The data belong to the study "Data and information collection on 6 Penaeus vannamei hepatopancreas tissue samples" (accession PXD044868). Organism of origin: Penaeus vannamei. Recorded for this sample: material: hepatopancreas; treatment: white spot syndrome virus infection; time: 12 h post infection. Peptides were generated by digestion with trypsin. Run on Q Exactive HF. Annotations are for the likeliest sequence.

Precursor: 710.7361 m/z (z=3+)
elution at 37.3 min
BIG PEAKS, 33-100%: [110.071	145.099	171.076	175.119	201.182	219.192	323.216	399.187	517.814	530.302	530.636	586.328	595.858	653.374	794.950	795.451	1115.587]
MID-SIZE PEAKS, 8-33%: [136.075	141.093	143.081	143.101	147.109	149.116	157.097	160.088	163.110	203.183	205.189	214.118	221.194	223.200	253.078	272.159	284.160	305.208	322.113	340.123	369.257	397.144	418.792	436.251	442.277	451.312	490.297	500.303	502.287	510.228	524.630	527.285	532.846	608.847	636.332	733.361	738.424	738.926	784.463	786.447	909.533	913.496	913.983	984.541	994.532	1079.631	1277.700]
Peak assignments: y1 +R 175.119, y4 +TTI 490.297, b1^2 +(itraq8)-K(itraq8) 369.257, b2^2 +V 418.792, b4^2 +ID 532.846, b12-NH3^2 913.496, tag ion 305.208
Top hit: (itraq8)-K(itraq8)VIDTAMSADTTIR
Confidence in the match: good
PTMs: an iTRAQ 8-plex tag on the N-terminus and an iTRAQ 8-plex tag on K1
Chemical formula: C77[13C]14H160N24[15N]2O29S
Error: -5.2 ppm
Explained intensity: 9%
Cleavages seen: 5 of 13
Measured neutral mass: 2129.186 Da
Residues whose order the peaks leave open: I3-D4, T5-D10, T11-I13